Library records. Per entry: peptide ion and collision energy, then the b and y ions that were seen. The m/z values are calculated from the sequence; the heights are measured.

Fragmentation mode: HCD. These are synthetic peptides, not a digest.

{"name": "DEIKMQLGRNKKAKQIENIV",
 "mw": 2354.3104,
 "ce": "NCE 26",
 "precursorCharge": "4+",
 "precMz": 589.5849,
 "mz_values": [118.086, 231.170, 245.077, 358.161, 481.270, 590.333, 628.028, 657.353, 671.042, 709.056, 746.751, 941.538],
 "intensity_values": [2849, 484, 468, 167, 118, 3435, 782, 617, 966, 9999, 7773, 330],
 "label": ["y1", "y2", "b2", "b3", "b12^3", "b15^3", "b16^3", "b11^2", "b17^3", "b18^3", "b19^3", "b16^2"]}

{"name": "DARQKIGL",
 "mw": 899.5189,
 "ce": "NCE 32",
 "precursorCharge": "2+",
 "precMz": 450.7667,
 "mz_values": [132.102, 187.071, 189.123, 300.167, 302.207, 343.172, 356.709, 357.735, 385.219, 393.253, 430.302, 471.231, 558.361, 599.326, 712.410, 714.462, 769.432],
 "intensity_values": [1495, 702, 4218, 835, 557, 1269, 5156, 223, 2010, 4921, 289, 1308, 258, 9999, 2290, 257, 500],
 "label": ["y1", "b2", "y2", "b5^2", "y3", "b3", "b6^2", "y6^2", "b7^2", "y7^2", "y4", "b4", "y5", "b5", "b6", "y6", "b7"]}

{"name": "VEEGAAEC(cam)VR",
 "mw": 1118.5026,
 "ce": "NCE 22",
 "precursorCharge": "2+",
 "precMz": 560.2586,
 "mz_values": [175.119, 229.118, 274.187, 317.652, 353.171, 358.161, 381.682, 415.182, 434.218, 446.203, 486.219, 510.724, 557.257, 563.261, 634.298, 686.299, 705.335, 762.356, 846.330, 891.399, 945.398, 1020.441],
 "intensity_values": [773, 8754, 317, 119, 90, 2217, 22, 616, 1451, 2961, 1354, 1417, 897, 2644, 4714, 417, 1288, 5029, 139, 9999, 307, 647],
 "label": ["y1", "b2", "y2", "y5^2", "y6^2", "b3", "y7^2", "b4", "y3", "y8^2", "b5", "y9^2", "b6", "y4", "y5", "b7", "y6", "y7", "b8", "y8", "b9", "y9"]}

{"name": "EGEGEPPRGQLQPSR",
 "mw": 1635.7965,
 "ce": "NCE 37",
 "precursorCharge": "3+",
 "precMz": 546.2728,
 "mz_values": [175.119, 187.071, 262.151, 316.114, 359.204, 471.267, 487.262, 519.794, 568.320, 600.346, 632.841, 661.352, 725.873, 754.384, 785.426],
 "intensity_values": [575, 1659, 25, 116, 710, 304, 163, 1142, 9999, 175, 288, 1930, 455, 595, 326],
 "label": ["y1", "b2", "y2", "b3", "y3", "y8^2", "y4", "y9^2", "y10^2", "y5", "y11^2", "y12^2", "y13^2", "y14^2", "y7"]}

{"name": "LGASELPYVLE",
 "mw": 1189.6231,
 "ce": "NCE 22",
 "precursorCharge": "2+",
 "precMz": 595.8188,
 "mz_values": [148.060, 261.145, 458.225, 523.276, 571.309, 620.329, 733.413, 831.425, 930.493, 1043.577],
 "intensity_values": [5912, 9306, 1456, 732, 3374, 6147, 893, 2827, 9999, 2724],
 "label": ["y1", "y2", "b5", "y4", "b6", "y5", "y6", "b8", "b9", "b10"]}

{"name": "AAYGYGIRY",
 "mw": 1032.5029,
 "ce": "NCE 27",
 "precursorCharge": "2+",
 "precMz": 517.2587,
 "mz_values": [143.081, 306.145, 336.179, 338.182, 363.166, 364.690, 426.722, 446.222, 451.266, 481.740, 508.288, 583.251, 671.351, 728.373, 852.436, 891.436, 962.473],
 "intensity_values": [1560, 419, 469, 529, 632, 39, 38, 2196, 379, 110, 3989, 44, 3891, 9999, 153, 5234, 644],
 "label": ["b2", "b3", "y5^2", "y2", "b4", "y6^2", "b8^2", "y7^2", "y3", "y8^2", "y4", "b6", "y5", "y6", "b8", "y7", "y8"]}

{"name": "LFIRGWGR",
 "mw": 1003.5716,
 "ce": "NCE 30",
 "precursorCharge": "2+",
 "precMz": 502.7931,
 "mz_values": [175.119, 232.140, 261.160, 316.175, 372.717, 374.244, 418.220, 446.251, 475.241, 530.345, 631.342, 744.426, 773.446, 830.467],
 "intensity_values": [6142, 1313, 9291, 961, 2739, 397, 1067, 2156, 9999, 3237, 294, 427, 1737, 4804],
 "label": ["y1", "y2", "b2", "y5^2", "y6^2", "b3", "y3", "y7^2", "y4", "b4", "y5", "y6", "b6", "b7"]}

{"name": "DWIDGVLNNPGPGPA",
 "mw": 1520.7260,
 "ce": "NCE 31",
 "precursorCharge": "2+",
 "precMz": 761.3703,
 "mz_values": [187.108, 244.129, 302.114, 341.182, 398.203, 415.198, 495.256, 530.225, 587.246, 609.299, 686.314, 723.342, 799.398, 836.426, 913.441, 992.516, 1027.484, 1107.543],
 "intensity_values": [3322, 897, 4094, 4218, 1012, 610, 9999, 218, 592, 1439, 1012, 217, 294, 790, 169, 107, 208, 107],
 "label": ["y2", "y3", "b2", "y4", "y5", "b3", "y6", "b4", "b5", "y7", "b6", "y8", "b7", "y9", "b8", "y11", "b9", "y12"]}

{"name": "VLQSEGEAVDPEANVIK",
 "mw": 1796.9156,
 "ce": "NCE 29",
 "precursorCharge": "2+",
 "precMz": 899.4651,
 "mz_values": [147.113, 213.160, 260.197, 341.218, 359.265, 428.250, 473.308, 544.345, 557.293, 614.314, 673.388, 743.357, 770.441, 793.389, 814.394, 849.931, 885.468, 913.463, 984.536, 1028.490, 1055.573, 1184.616, 1241.637, 1370.680, 1439.665, 1457.712, 1585.770],
 "intensity_values": [435, 1933, 748, 1968, 418, 653, 1012, 1107, 419, 198, 71, 464, 9999, 475, 925, 160, 5224, 399, 3266, 370, 4079, 1085, 4924, 1329, 241, 3291, 246],
 "label": ["y1", "b2", "y2", "b3", "y3", "b4", "y4", "y5", "b5", "b6", "y6", "b7", "y7", "y15^2", "b8", "y16^2", "y8", "b9", "y9", "b10", "y10", "y11", "y12", "y13", "b14", "y14", "y15"]}